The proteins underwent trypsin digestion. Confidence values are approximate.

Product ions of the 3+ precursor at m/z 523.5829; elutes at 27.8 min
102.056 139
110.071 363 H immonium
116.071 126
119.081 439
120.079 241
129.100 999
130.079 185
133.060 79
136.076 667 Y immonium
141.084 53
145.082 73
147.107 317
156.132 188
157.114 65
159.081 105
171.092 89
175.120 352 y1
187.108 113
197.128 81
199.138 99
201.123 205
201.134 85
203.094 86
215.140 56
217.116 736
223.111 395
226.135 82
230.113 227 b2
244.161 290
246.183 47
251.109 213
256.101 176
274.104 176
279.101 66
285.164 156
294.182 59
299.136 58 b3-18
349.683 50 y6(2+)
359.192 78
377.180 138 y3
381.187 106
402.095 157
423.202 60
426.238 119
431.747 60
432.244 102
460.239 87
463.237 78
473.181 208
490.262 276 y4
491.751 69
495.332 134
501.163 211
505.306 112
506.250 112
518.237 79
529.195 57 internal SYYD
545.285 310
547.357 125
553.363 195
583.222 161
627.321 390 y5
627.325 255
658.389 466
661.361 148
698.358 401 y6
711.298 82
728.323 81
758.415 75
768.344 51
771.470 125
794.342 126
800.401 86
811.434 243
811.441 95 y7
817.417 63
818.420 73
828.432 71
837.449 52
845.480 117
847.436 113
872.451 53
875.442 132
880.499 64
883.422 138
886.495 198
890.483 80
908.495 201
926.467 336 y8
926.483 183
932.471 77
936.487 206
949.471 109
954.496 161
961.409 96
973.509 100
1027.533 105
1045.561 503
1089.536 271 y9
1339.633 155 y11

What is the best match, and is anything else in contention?
1) TQSYYDLAHLSDR | 99%
Apparently also in the isolation window: ASDILELQR, charge 2, m/z 522.79; its peaks: b3 = 274.104, y5 = 658.389, y6 = 771.470, y7 = 886.495